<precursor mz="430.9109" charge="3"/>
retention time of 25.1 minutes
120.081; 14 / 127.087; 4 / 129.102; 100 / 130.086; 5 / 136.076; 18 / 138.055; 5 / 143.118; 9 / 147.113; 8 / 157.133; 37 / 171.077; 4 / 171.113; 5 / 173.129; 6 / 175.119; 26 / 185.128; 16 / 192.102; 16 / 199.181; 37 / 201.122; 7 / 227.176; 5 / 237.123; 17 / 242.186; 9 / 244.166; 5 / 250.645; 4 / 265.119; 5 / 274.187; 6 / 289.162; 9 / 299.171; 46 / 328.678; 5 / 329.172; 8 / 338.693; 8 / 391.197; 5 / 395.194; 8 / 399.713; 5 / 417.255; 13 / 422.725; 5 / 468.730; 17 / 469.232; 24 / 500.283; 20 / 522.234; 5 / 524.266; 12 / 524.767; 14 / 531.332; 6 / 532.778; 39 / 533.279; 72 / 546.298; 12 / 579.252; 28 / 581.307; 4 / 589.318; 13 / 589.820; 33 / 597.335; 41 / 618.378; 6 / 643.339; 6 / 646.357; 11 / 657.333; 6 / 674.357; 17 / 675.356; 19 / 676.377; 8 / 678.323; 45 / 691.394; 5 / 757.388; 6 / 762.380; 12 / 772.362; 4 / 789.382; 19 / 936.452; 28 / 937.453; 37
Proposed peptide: ILKFDQEKNR
Probability correct: 0.99
Mods: none
Chemical formula: C57H95N17O17
Calculated mass: 1289.7092 Da
Precursor error: +1.3 ppm
Cleavages seen: 9 of 9
Neutral mass: 1289.711 Da
Order taken from the database: none
Identified fragments:
120.081; 14 [F immonium] / 127.087; 4 [?] / 129.102; 100 [?] / 130.086; 5 [?] / 136.076; 18 [?] / 138.055; 5 [?] / 143.118; 9 [?] / 147.113; 8 [?] / 157.133; 37 [?] / 171.077; 4 [?] / 171.113; 5 [?] / 173.129; 6 [?] / 175.119; 26 [y1] / 185.128; 16 [?] / 192.102; 16 [?] / 199.181; 37 [a2] / 201.122; 7 [?] / 227.176; 5 [b2] / 237.123; 17 [?] / 242.186; 9 [?] / 244.166; 5 [?] / 250.645; 4 [?] / 265.119; 5 [?] / 274.187; 6 [?] / 289.162; 9 [y2] / 299.171; 46 [?] / 328.678; 5 [y5-H2O++] / 329.172; 8 [y5-NH3++] / 338.693; 8 [?] / 391.197; 5 [internal KFD] / 395.194; 8 [y6++] / 399.713; 5 [?] / 417.255; 13 [y3] / 422.725; 5 [?] / 468.730; 17 [y7++] / 469.232; 24 [?] / 500.283; 20 [?] / 522.234; 5 [?] / 524.266; 12 [y8-NH3++] / 524.767; 14 [y8-NH3++ M+1] / 531.332; 6 [?] / 532.778; 39 [y8++] / 533.279; 72 [?] / 546.298; 12 [y4] / 579.252; 28 [?] / 581.307; 4 [?] / 589.318; 13 [y9++] / 589.820; 33 [?] / 597.335; 41 [?] / 618.378; 6 [?] / 643.339; 6 [?] / 646.357; 11 [?] / 657.333; 6 [y5-NH3] / 674.357; 17 [y5] / 675.356; 19 [?] / 676.377; 8 [?] / 678.323; 45 [?] / 691.394; 5 [?] / 757.388; 6 [?] / 762.380; 12 [?] / 772.362; 4 [y6-NH3] / 789.382; 19 [y6] / 936.452; 28 [y7] / 937.453; 37 [?]

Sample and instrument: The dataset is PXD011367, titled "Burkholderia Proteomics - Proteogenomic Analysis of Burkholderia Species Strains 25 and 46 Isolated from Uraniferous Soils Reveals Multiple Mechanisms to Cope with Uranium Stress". The sample was obtained from Burkholderia sp. H5.7(2011). The digestion used trypsin. Instrument = Q Exactive.